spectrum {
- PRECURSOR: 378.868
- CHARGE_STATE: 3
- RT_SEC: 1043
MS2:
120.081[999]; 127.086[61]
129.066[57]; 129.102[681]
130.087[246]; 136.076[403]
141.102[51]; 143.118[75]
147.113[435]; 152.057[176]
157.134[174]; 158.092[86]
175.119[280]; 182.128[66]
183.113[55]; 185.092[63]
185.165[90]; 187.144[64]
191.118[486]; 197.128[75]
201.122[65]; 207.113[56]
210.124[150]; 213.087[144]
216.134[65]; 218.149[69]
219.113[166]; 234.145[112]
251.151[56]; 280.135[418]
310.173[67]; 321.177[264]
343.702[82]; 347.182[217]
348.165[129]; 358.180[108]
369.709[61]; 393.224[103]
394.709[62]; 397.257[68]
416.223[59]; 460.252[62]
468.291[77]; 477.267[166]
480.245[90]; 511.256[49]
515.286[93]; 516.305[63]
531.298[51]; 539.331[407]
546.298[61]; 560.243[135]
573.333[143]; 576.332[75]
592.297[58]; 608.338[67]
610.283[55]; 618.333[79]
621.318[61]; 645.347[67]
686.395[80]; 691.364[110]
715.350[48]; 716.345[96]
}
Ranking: no reliable match
Precursor neutral mass: 1133.582 Da

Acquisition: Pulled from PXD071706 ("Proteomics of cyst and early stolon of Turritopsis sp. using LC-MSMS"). Recorded for this sample: organism: Turritopsis sp; material: cyst; treatment: mechanical injury. The proteins had been digested by trypsin. Instrument = LTQ Orbitrap; fragmentation = HCD.